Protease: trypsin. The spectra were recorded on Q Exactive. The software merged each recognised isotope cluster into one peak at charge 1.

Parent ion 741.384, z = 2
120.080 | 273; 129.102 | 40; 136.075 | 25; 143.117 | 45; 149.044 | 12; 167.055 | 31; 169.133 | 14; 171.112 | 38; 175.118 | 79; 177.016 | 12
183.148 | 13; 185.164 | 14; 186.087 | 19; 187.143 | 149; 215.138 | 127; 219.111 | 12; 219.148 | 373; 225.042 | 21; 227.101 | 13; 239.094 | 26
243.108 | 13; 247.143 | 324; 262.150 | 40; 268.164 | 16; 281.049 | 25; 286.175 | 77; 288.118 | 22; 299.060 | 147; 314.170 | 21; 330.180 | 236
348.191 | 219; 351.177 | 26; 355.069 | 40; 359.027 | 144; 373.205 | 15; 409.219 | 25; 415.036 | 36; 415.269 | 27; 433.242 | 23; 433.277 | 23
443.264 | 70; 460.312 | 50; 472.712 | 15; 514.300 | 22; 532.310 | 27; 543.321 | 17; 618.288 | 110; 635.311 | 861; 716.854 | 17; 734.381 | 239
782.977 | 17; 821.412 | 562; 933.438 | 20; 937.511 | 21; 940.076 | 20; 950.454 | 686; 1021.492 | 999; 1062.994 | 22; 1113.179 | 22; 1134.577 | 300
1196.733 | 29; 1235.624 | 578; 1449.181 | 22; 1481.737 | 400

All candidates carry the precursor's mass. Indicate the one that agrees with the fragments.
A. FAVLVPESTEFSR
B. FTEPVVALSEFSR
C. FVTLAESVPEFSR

Answer: C

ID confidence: very strong
Assigned peaks: y9 (1021.49) | y5 (635.31) | y8 (950.45) | y11 (1235.62) | y7 (821.41) | a2 (219.15) | b2 (247.14) | y10 (1134.58) | immonium F (120.08) | y6 (734.38) | b3-H2O (330.18) | b3 (348.19) | internal TL-CO (187.14) | internal TL (215.14) | y5-NH3 (618.29) | y1 (175.12) | internal TLA (286.18) | b4-H2O (443.26) | y2 (262.15) | b5 (532.31) | y3 (409.22) | internal AES (288.12) | b5-H2O (514.30) | internal LAE (314.17) | internal TLA-H2O (268.16) | internal PE (227.10)